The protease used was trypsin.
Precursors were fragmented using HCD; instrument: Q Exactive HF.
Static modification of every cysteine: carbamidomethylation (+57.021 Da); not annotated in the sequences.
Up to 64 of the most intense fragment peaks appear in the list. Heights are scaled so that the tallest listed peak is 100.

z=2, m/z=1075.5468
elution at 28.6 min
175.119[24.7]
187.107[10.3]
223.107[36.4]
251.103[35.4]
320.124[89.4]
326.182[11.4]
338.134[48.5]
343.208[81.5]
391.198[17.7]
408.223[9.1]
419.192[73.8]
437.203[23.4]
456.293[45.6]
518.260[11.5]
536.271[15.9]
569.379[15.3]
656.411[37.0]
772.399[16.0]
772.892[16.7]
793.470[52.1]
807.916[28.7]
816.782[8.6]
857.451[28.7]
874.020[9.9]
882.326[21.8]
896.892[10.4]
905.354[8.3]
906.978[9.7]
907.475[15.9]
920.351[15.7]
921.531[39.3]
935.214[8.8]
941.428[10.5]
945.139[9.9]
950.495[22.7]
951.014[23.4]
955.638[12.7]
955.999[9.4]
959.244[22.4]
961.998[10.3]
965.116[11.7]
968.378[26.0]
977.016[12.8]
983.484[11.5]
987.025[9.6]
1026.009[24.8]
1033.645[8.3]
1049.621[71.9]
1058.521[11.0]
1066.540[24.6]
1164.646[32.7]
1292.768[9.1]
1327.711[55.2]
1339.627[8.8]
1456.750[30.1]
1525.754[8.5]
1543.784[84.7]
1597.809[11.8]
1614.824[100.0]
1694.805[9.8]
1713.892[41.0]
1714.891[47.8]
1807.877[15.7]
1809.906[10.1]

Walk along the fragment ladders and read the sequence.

A neutral mass of 2149.079 Da follows from the precursor at m/z 1075.5468 with charge 2+.

y ions read from the C-terminal end; the starting point is water plus a proton (19.018):
y1 175.119: +156.101 = R
y3 343.208: +168.089 = a gap (could be A + P, in either order)
y4 456.293: +113.085 = L/I
y5 569.379: +113.086 = L/I
y6 656.411: +87.032 = S
y7 793.470: +137.059 = H
y8 921.531: +128.061 = Q
y9 1049.621: +128.090 = K
y10 1164.646: +115.025 = D
y11 1327.711: +163.065 = Y
y12 1456.750: +129.039 = E
y13 1543.784: +87.034 = S
y14 1614.824: +71.040 = A
y15 1713.892: +99.068 = V
The last y ion falls 436.19 short of MH+, which corresponds to a gap that this step does not resolve

Stepping through the b ions from the N-terminus, beginning from a proton (1.007):
b2 251.103: +250.096 = a gap (could be S + Y, in either order)
b3 338.134: +87.031 = S
b4 437.203: +99.069 = V
b5 536.271: +99.068 = V
b(n) 1694.805: +1158.534 = a gap that this step does not resolve
b(n) 1807.877: +113.072 = L/I
The last b ion falls 324.20 short of MH+ minus water, which corresponds to a gap that this step does not resolve

Result: <250.096>SVVASEYDKQHSLL<168.089>R, incomplete where a mass is shown. I and L are not distinguished.

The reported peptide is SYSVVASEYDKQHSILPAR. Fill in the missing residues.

250.096 = SY (calculated 250.095)
168.089 = PA (calculated 168.090)
The peptide's calculated mass is 2149.080 Da.

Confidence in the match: very strong
Marked peaks:
175.119: y1
187.107: internal SV
223.107: a2
251.103: b2
320.124: b3-H2O
326.182: y3-NH3
338.134: b3
343.208: y3
419.192: b4-H2O
437.203: b4
456.293: y4
518.260: b5-H2O
536.271: b5
569.379: y5
656.411: y6
772.399: y13 2+
793.470: y7
807.916: y14 2+
857.451: y15 2+
906.978: y16 2+
907.475: y16 2+ iso1
921.531: y8
950.495: y17 2+
1049.621: y9
1066.540: p-H2O 2+
1164.646: y10
1327.711: y11
1339.627: b12-H2O
1456.750: y12
1543.784: y13
1597.809: y14-NH3
1614.824: y14
1694.805: b15
1713.892: y15
1714.891: y15 iso1
1807.877: b16